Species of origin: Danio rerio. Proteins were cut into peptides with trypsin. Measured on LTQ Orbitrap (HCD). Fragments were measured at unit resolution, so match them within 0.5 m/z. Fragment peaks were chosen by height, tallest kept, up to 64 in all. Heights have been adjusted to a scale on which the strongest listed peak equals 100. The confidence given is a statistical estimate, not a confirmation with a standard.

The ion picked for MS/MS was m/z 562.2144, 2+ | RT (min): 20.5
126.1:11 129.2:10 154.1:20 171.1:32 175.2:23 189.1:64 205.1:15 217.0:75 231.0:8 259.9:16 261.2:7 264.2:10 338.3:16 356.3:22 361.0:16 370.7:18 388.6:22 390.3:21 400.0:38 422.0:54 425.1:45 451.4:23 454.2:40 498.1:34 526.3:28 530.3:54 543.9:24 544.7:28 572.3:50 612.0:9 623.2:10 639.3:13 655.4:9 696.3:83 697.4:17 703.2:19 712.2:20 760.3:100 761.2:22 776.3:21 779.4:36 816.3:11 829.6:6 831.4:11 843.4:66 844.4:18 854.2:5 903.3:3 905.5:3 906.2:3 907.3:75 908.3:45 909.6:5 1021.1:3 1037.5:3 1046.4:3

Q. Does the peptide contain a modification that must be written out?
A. Yes. Modification entry: oxidation on M3 and oxidation on M6.

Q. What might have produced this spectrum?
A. SEM[Oxidation]GMM[Oxidation]SYR 85%; alternatively SEMGM[Oxidation]M[Oxidation]SYR 10%
The site of the modification is ambiguous.

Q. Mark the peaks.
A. 760.3: y6 | 217.0: b2 | 907.3: y7 | 189.1: a2 | 572.3: y4 | 908.3: y7 isotope | 425.1: y3 | 454.2: y7(2+) | 175.2: y1 | 761.2: y6 isotope | 703.2: y5 | 338.3: y2

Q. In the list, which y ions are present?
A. y1, y2, y3, y4, y5, y6 and y7.